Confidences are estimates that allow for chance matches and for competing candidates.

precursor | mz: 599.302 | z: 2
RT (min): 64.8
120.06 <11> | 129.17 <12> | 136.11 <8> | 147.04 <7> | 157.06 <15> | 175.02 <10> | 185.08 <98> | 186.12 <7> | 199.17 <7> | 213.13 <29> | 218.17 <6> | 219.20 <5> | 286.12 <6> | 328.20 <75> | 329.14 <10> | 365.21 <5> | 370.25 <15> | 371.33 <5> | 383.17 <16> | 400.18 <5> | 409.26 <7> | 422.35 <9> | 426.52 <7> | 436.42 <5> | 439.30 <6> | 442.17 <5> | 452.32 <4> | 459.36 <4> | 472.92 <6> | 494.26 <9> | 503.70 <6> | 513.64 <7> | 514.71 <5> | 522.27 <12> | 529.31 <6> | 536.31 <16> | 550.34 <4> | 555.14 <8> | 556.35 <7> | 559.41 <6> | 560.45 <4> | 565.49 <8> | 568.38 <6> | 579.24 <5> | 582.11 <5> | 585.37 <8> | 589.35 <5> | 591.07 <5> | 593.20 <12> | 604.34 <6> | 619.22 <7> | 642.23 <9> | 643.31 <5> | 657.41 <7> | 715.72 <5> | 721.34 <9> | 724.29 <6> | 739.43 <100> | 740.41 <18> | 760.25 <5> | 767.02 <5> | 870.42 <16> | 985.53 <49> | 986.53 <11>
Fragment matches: 147.04 y1 +K, 218.17 y2 +A, 365.21 y3 +F, 422.35 y4 +G, 585.37 y5 +Y, 642.23 y6 +G, 739.43 y7 +P, 370.25 y7^2, 870.42 y8 +M, 985.53 y9 +D, 213.13 b2 +LV, 328.20 b3 +D, 459.36 b4 +M, 129.17 y1-H2O, 568.38 y5-NH3, 721.34 y7-H2O, 185.08 a2, 120.06 F immonium, 136.11 Y immonium, 643.31 y6 M+1, 740.41 y7 M+1, 986.53 y9 M+1
Interpretation: LVDMPGYGFAK
Probability: 0.99
Modified residues: none | Calculated mass: 1196.5900 Da | Share of listed intensity explained: 63% | Measured neutral mass: 1196.589 Da

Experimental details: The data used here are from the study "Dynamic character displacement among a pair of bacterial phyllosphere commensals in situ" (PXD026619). Species in the dataset: Rhizobium sp. Leaf68 and Sphingomonas sp. Leaf257. Cleaved with trypsin. The instrument was Orbitrap Fusion, and the fragmentation method was HCD. Expect fragment mass errors of up to 0.5 m/z.